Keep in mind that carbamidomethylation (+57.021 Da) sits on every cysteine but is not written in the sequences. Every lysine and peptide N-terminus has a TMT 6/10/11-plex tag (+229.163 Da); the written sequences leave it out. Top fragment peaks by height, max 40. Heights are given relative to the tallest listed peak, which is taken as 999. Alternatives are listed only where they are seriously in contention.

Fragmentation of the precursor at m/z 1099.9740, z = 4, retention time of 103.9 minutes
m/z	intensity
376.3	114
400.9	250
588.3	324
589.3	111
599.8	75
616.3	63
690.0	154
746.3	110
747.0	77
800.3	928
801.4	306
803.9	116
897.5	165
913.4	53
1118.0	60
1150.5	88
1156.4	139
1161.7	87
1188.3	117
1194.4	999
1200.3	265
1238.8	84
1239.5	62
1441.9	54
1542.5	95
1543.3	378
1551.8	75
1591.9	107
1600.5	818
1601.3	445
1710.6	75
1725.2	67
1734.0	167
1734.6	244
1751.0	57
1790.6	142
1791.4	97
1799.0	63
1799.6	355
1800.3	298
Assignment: AKDEEEAFLDWS(ph)DDDDDDDDGFDPSTLPDPDK
ID confidence: 0.85
Modified residues: phosphorylation on S12 | Chemical formula: C177[13C]12H274N38[15N]3O77P | Calculated monoisotopic mass: 4395.8836 Da | Precursor neutral mass: 4395.867 Da | Residues the ladder does not order: A1-A7, W11-F22, P24-T26, P28-D29, P30-D31
Interpreted peaks:
376.3 → y1
588.3 → y3
800.3 → y5
400.9 → y5^2+
913.4 → y6
599.8 → y9^2+
616.3 → b7^2+
690.0 → b8^2+
746.3 → b9^2+
803.9 → b10^2+
1542.5 → b22^2+
1600.5 → b23^2+
1799.6 → b27^2+
1161.7 → b16-98^2+
1591.9 → b23-17^2+
1799.0 → b28-98^2+
1734.0 → b26-18^2+ or b26-17^2+
1790.6 → b27-18^2+ or b27-17^2+
589.3 → y3 isotope
801.4 → y5 isotope

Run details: Organism(s): Homo sapiens. Sample details: strain: HEK293T; material: cells; extract: phosphopeptide enrichment (Fe-NTA); fraction: 4. For digestion, trypsin was used. The mass spectrometer used was Orbitrap Fusion Lumos, with CID as the fragmentation method. Fragments were measured at unit resolution, so match them within 0.5 m/z.